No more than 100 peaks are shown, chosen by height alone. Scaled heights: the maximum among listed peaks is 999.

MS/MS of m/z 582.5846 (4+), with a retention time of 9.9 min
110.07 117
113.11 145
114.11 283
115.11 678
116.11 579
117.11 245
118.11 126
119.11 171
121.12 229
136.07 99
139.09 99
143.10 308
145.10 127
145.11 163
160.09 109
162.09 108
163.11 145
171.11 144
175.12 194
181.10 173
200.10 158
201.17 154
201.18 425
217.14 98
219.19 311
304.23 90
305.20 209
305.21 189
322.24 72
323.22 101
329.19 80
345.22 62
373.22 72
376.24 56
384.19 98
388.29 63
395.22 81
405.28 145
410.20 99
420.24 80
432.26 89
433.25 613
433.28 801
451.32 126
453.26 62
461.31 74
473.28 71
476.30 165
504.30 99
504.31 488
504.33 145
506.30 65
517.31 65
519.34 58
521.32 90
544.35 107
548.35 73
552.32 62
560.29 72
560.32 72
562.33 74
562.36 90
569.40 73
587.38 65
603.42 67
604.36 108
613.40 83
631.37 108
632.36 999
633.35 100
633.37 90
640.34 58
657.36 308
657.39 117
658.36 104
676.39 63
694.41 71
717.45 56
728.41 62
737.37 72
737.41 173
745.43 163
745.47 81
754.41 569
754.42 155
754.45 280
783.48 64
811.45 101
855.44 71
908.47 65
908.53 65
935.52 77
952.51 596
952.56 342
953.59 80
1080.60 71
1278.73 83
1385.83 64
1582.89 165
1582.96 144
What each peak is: 175.12 y1 +R | 345.22 y3 +AV | 473.28 y4 +Q | 560.32 y5 +S | 657.36 y6 +P | 329.19 y6++ | 754.42 y7 +P | 952.51 y9 +PT | 1582.89 y12 +PTK[iTRAQ8plex] | 433.28 b1 +[iTRAQ8plex]-Q | 504.31 b2 +A | 632.36 b3 +Q | 640.34 y6-NH3 | 405.28 a1 | 476.30 a2 | 604.36 a3 | 384.19 internal-PSQA | 410.20 internal-PPSQ | 305.21 cleaved tag | 113.11 tag reporter | 114.11 tag reporter | 115.11 tag reporter | 116.11 tag reporter | 117.11 tag reporter | 118.11 tag reporter | 119.11 tag reporter
Proposed peptide: [iTRAQ8plex]-QAQLPTK[iTRAQ8plex]PTPPSQAVR [0.99]
Modifications: an iTRAQ 8-plex tag on the N-terminus and an iTRAQ 8-plex tag on K7 | Chemical formula: C89[13C]14H175N29[15N]2O29 | Monoisotopic mass: 2326.3582 Da | Precursor mass error: -21.0 ppm | Matched intensity: 43% | Backbone bonds with an ion: 11 of 15 | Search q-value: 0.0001 | Neutral mass: 2326.309 Da

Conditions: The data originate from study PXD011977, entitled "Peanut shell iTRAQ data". The sample material stems from Arachis hypogaea. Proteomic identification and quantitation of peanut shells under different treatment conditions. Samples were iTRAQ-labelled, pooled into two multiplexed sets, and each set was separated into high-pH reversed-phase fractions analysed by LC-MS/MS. Experimental condition: run type: fraction series; material: shell; extract: high-pH reversed-phase peptide fraction; itraq channels: mixed treatment conditions. Cleavage enzyme: trypsin. Analysis was carried out on TripleTOF 5600.